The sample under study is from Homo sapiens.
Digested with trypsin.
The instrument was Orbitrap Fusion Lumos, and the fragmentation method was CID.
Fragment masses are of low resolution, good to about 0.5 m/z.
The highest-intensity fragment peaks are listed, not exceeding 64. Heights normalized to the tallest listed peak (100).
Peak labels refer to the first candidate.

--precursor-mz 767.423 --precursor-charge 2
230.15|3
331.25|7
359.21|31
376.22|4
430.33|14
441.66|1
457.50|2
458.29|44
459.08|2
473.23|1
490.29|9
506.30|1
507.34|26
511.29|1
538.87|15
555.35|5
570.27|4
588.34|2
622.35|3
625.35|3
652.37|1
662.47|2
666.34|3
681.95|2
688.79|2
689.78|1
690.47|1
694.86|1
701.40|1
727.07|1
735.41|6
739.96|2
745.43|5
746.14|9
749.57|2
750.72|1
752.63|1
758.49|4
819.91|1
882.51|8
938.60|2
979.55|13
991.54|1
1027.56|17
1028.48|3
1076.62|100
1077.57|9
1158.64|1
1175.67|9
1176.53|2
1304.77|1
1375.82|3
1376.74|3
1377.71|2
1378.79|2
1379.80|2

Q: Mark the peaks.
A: 331.25 = a1+, 359.21 = b1+, 376.22 = y1+, 430.33 = a2+, 458.29 = b2+, 490.29 = y2-NH3+ or y6++, 507.34 = y2+, 538.87 = y7++, 555.35 = b3+, 622.35 = y3+, 652.37 = b4+, 749.57 = b5+, 750.72 = b5+ M+1, 758.49 = p-H2O++, 882.51 = y5+, 979.55 = y6+, 1027.56 = b7+, 1028.48 = b7+ M+1, 1076.62 = y7+, 1077.57 = y7+ M+1, 1175.67 = y8+, 1176.53 = y8+ M+1

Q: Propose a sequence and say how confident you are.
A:
1. [TMT6plex]-EVPPPYDMK[TMT6plex], 99%

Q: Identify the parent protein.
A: E3 ubiquitin-protein ligase RBBP6 (RBBP6, Q7Z6E9), residues 801 to 809.

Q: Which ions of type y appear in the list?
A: y1, y2, y3, y5, y6, y7 and y8.